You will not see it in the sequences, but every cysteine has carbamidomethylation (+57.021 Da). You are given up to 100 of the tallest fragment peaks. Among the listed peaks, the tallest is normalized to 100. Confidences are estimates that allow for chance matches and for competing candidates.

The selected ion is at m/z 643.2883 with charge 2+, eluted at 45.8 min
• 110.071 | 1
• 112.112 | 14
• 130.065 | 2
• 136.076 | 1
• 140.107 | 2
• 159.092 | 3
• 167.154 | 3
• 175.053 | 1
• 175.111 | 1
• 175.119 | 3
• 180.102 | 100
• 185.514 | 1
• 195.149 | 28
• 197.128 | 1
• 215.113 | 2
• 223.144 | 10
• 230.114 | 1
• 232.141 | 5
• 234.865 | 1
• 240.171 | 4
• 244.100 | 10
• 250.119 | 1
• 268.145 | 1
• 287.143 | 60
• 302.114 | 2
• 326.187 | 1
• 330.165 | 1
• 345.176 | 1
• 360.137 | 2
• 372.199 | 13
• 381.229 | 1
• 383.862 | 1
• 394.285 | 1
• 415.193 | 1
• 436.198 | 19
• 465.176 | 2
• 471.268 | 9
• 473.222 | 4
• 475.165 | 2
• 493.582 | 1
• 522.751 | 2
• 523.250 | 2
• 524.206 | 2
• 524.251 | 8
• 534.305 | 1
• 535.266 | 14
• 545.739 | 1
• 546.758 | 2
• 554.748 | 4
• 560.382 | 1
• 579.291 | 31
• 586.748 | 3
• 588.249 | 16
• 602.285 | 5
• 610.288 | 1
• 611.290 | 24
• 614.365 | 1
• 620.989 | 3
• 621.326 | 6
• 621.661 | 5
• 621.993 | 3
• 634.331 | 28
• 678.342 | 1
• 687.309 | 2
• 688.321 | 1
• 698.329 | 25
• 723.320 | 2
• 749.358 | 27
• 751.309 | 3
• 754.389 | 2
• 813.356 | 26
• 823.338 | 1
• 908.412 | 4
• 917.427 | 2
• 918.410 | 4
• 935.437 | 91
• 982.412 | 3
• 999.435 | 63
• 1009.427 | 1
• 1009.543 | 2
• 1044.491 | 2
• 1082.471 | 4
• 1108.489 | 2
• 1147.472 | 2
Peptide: [Acetyl]-IMWDYVGM[Oxidation]GR - toss-up, 60%
Measured neutral mass: 1284.562 Da
What each peak is: 136.076 = immonium Y | 159.092 = immonium W | 175.119 = y1 | 215.113 = y2-NH3 | 232.141 = y2 | 287.143 = b2 | 372.199 = y4-CH4SO | 436.198 = y4 | 465.176 = internal WDY | 471.268 = y5-CH4SO | 473.222 = b3 | 535.266 = y5 | 588.249 = b4 | 611.290 = parent-CH4SO(2+) | 634.331 = y6-CH4SO | 698.329 = y6 | 723.320 = a5 | 749.358 = y7-CH4SO | 751.309 = b5 | 813.356 = y7 | 935.437 = y8-CH4SO | 982.412 = y8-NH3 | 999.435 = y8

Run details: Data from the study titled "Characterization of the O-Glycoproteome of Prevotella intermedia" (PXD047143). Biological source: Prevotella intermedia ATCC 25611 = DSM 20706. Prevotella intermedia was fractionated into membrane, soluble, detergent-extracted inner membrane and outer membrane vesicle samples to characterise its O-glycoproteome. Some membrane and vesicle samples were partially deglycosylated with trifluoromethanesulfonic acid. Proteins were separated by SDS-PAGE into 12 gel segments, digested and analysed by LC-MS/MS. Sample conditions: strain: ATCC 25611. Proteins were subjected to digestion with trypsin. Acquisition was done on Orbitrap Fusion Lumos.